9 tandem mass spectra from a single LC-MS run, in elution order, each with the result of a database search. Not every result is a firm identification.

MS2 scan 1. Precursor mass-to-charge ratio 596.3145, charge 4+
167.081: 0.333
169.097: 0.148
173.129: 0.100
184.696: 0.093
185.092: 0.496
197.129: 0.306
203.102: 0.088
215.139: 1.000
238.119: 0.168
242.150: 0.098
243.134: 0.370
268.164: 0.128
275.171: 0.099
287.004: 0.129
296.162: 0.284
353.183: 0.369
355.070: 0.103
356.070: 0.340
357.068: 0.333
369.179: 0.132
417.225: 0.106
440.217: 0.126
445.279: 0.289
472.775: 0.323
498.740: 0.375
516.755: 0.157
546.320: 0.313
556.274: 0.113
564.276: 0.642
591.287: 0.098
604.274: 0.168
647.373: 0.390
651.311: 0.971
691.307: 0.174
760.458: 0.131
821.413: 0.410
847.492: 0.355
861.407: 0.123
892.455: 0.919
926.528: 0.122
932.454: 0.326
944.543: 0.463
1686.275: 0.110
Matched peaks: none
Peptide matches: unassigned

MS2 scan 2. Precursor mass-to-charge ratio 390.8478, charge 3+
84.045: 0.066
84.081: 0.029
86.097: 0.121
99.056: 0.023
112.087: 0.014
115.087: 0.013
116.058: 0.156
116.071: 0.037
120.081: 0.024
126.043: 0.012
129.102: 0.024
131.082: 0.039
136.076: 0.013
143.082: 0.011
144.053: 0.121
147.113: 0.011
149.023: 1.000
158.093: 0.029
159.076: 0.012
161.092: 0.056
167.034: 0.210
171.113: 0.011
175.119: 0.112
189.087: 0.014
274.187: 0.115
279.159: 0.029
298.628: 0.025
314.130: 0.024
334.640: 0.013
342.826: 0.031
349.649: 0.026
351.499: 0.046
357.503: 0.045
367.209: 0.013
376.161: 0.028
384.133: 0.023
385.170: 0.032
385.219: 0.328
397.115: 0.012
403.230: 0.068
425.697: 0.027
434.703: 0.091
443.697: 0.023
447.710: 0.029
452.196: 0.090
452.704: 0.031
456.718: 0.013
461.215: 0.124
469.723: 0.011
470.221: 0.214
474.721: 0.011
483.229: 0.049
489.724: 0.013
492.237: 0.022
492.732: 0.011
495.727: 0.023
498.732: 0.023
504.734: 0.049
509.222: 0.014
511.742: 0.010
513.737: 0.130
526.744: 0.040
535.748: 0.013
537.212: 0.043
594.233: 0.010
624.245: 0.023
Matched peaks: none
Peptide matches: not identified

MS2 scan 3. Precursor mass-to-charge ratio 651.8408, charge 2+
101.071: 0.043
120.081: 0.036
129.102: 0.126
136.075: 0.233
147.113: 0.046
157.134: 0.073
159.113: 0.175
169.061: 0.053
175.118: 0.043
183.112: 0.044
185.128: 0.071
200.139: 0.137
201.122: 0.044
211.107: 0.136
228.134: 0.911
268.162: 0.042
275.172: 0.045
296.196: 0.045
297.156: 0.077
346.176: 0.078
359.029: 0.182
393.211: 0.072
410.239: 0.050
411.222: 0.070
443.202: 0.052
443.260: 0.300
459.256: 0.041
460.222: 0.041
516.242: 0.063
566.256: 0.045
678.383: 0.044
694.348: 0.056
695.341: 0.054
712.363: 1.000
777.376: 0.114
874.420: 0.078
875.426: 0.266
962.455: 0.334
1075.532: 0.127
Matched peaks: none
Peptide matches: no reliable match

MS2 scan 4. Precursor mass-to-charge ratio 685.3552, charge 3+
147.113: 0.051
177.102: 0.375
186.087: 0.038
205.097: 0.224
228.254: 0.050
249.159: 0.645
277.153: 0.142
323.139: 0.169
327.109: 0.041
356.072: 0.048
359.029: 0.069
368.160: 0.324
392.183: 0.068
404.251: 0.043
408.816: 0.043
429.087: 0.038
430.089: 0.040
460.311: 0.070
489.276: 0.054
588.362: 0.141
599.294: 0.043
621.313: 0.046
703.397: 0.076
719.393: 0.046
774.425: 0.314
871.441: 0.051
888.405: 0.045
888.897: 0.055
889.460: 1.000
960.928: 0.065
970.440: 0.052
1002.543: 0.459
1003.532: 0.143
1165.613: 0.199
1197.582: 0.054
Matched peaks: none
Peptide matches: no reliable match

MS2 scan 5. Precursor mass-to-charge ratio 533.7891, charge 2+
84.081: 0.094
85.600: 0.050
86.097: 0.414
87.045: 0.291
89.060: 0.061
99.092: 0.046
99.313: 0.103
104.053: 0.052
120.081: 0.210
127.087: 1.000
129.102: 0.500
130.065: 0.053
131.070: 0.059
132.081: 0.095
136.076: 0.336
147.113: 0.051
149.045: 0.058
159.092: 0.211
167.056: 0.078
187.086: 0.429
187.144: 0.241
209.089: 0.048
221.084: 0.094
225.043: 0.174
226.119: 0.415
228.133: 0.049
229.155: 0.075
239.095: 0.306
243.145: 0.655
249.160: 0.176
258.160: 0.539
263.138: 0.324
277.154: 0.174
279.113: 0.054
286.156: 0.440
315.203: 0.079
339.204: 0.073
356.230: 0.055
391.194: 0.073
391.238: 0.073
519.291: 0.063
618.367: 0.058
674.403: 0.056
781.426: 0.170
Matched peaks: none
Peptide matches: not identified

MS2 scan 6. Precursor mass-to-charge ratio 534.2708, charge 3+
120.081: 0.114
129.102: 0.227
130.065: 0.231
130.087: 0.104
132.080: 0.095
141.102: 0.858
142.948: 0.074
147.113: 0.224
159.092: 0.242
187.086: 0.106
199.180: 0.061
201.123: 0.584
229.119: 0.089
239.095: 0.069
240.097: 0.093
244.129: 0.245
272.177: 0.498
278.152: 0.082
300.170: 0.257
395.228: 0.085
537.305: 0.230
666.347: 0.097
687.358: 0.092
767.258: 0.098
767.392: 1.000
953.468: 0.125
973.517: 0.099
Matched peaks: none
Peptide matches: unassigned

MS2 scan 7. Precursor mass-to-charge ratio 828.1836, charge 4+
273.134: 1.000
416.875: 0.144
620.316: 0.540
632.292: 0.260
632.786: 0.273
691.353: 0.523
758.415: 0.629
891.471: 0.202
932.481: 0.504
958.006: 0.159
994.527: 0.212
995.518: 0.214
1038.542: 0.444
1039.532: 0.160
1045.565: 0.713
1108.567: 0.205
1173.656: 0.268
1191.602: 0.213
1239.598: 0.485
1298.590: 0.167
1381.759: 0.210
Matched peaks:
* 758.42 = y7
* 932.48 = y9 +SS
* 1045.57 = y10 +L
* 1173.66 = y11 +K
* 994.53 = b9
* 1108.57 = b10 +N
* 1191.60 = b11-H2O
Peptide matches:
  IITHPNFNGNTLDNDIMLIKLSSPATLNSR (toss-up, 60%)

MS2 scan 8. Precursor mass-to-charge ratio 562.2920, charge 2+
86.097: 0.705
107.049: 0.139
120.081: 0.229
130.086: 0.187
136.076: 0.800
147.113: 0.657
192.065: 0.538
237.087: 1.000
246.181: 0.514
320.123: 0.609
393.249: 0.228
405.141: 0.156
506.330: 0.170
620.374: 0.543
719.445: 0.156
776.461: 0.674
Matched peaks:
* 147.11 = y1 +K
* 246.18 = y2 +V
* 393.25 = y3 +F
* 506.33 = y4 +L
* 620.37 = y5 +N
* 130.09 = y1-NH3
* 86.10 = L/I immonium
* 120.08 = F immonium
Peptide matches:
  (ac)-M(ox)GVSANLFVK (likely, 80%)

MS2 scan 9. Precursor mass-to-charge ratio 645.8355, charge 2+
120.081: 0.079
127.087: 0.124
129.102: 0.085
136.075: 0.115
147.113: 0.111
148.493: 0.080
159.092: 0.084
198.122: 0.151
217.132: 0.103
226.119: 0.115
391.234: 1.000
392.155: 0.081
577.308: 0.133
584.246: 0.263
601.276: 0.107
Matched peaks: none
Peptide matches: no confident match

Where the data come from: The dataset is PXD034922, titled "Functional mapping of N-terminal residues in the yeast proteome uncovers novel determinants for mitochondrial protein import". The material is from Saccharomyces cerevisiae. Sample details: strain: BY4741; material: cells; genotype: ARD1-protein A tagged; treatment: bait Ard1p (NatA); extract: IgG affinity purification of translating ribosomes (sel-TRAP). Digestion was done with trypsin. The mass spectrometer used was Q Exactive, with HCD as the fragmentation method.